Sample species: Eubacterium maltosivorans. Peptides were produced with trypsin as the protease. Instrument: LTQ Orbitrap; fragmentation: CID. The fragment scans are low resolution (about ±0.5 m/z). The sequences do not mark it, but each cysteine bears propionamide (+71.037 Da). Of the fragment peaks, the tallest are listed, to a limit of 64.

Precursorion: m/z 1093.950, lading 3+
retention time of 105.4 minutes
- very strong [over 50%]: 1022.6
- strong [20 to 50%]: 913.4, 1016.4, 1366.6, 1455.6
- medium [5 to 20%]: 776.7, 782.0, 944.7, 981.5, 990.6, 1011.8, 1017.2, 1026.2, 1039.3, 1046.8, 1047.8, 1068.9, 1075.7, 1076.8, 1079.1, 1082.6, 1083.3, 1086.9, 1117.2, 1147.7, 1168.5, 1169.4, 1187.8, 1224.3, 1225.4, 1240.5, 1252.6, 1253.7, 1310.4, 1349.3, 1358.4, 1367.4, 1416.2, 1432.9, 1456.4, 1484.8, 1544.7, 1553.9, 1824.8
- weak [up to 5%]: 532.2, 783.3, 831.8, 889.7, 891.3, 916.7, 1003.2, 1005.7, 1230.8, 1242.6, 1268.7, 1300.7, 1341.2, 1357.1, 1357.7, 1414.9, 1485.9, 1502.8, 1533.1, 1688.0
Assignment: SKPHVNIGTIGHVDHGKTTLTAAITTVLNKR (99%)
Modifications: none
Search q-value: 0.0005
Protein: Elongation factor Tu (tuf, A0A2A5TGZ6)
Protein positions: 9-39
Precursor neutral mass: 3278.828 Da
What each peak is:
b7+	776.7
b17++	889.7
y17++	913.4
b9-H2O+	916.7
y8+	944.7
b19-H2O++	981.5
b19++	990.6
y29-H2O+++	1016.4
y29+++	1022.6
y10-H2O+	1068.9
y21++	1117.2
y11+	1187.8
y23++	1224.3
b24++	1225.4
y24++	1252.6
y26++	1366.6
y27++	1416.2
y14+	1502.8
y29++	1533.1
y16+	1688.0